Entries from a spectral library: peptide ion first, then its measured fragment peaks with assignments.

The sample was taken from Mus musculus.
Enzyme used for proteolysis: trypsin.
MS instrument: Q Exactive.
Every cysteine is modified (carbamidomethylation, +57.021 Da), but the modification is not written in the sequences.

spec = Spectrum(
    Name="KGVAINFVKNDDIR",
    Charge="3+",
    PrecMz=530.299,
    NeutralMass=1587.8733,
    MZ=[157.097, 175.119, 178.052, 180.102, 183.112, 197.128, 201.123, 215.138, 228.134, 261.125, 288.202, 290.146, 348.157, 386.214, 403.229, 404.189, 469.314, 501.241, 517.272, 518.259, 583.356, 600.306, 617.335, 632.300, 646.315, 647.311, 669.738, 710.741, 713.391, 730.422, 730.891, 757.345, 760.397, 761.389, 774.376, 800.424, 859.462, 936.408, 1006.529, 1120.572],
    abundance=[9, 47, 10, 40, 11, 9, 9, 9, 12, 9, 100, 12, 8, 66, 8, 13, 8, 12, 20, 12, 10, 23, 10, 29, 26, 13, 9, 8, 16, 10, 9, 12, 42, 14, 9, 57, 12, 9, 9, 13],
    annotation=["int. GV", "y1+", "", "", "", "", "", "", "int. IN", "", "y2+", "", "", "", "y3+", "", "b5+", "", "", "y4+", "b6+", "", "y10++", "y5+", "", "", "", "", "b7-NH3+", "b7+", "y13++", "", "y6+", "", "", "", "y7+", "", "y8+", "y9+"]
)
ID confidence: 0.99

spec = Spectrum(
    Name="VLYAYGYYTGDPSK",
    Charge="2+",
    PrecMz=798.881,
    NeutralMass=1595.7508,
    MZ=[175.118, 185.092, 185.165, 207.113, 207.541, 213.160, 234.144, 235.107, 242.150, 249.159, 277.155, 281.560, 285.245, 313.187, 331.161, 331.198, 334.174, 343.316, 348.194, 376.224, 384.154, 413.170, 413.219, 447.263, 455.188, 503.246, 581.693, 590.264, 600.239, 604.293, 651.367, 707.384, 767.359, 838.428, 930.431, 987.439, 1150.501, 1221.544, 1384.622, 1385.597],
    abundance=[9, 4, 60, 23, 4, 61, 7, 22, 6, 5, 5, 4, 5, 6, 4, 100, 5, 4, 8, 24, 17, 9, 6, 7, 7, 17, 11, 6, 6, 20, 6, 6, 35, 7, 8, 70, 61, 41, 38, 19],
    annotation=["", "int. PS", "a2+", "int. YA-CO", "", "b2+", "y2+", "int. YA", "", "int. LY-CO", "int. LY", "", "", "y3-H2O+", "", "y3+", "", "", "int. LYA", "b3+", "int. YGY", "", "", "b4+", "", "y5+", "", "", "", "y6+", "", "", "y7+", "", "y8+", "y9+", "y10+", "y11+", "y12+", ""]
)
ID confidence: 0.99

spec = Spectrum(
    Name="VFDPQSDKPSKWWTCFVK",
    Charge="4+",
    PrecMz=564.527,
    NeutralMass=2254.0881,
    MZ=[157.133, 158.092, 159.092, 175.119, 178.053, 185.092, 201.123, 207.112, 217.097, 219.149, 226.119, 229.119, 235.109, 247.145, 256.166, 263.102, 360.199, 413.485, 428.178, 487.298, 553.282, 606.397, 625.975, 631.980, 654.327, 669.837, 705.326, 727.344, 733.881, 753.856, 755.369, 834.908, 840.406, 890.437, 890.927, 898.950, 945.495, 947.470, 1026.480, 1338.661],
    abundance=[24, 15, 43, 35, 12, 25, 28, 13, 28, 95, 47, 23, 31, 25, 13, 12, 13, 12, 26, 23, 23, 14, 12, 100, 43, 12, 13, 40, 26, 22, 13, 52, 68, 13, 25, 33, 14, 40, 44, 35],
    annotation=["", "", "immonium W", "", "", "int. PS", "", "", "", "a2+", "int. PQ", "", "int. FD-CO", "b2+", "", "int. FD", "", "", "int. DPQS", "", "y4+", "", "", "y15+++", "y5+", "y10++", "", "", "y11++", "", "", "y13++", "y6+", "y14-NH3++", "", "y14++", "", "y15++", "y7+", "y10+"]
)
ID confidence: 0.99

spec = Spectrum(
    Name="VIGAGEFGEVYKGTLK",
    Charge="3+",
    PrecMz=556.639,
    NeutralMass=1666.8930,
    MZ=[159.076, 159.091, 171.112, 175.119, 185.165, 186.087, 187.071, 201.123, 213.159, 286.139, 287.135, 288.202, 315.132, 334.138, 400.256, 418.266, 434.205, 443.244, 450.571, 497.783, 506.272, 542.914, 546.361, 563.311, 571.317, 600.334, 601.334, 664.344, 699.869, 709.427, 710.421, 717.848, 718.343, 728.375, 746.358, 778.352, 808.493, 937.530, 994.555, 1141.626],
    abundance=[8, 16, 9, 22, 100, 18, 36, 21, 24, 11, 13, 9, 16, 16, 8, 20, 8, 23, 10, 10, 12, 14, 20, 8, 19, 12, 14, 15, 8, 33, 14, 8, 8, 27, 12, 8, 21, 12, 62, 41],
    annotation=["int. GT", "", "int. IG", "", "a2+", "int. GAG", "int. GE", "y4-NH3++", "b2+", "int. GEV", "", "", "int. GAGE", "int. GEF", "y4-H2O+", "y4+", "", "", "", "y9++", "", "", "y5+", "", "y10++", "", "", "y12++", "y13++", "y6+", "", "", "", "y14++", "", "", "y7+", "y8+", "y9+", "y10+"]
)
ID confidence: 0.99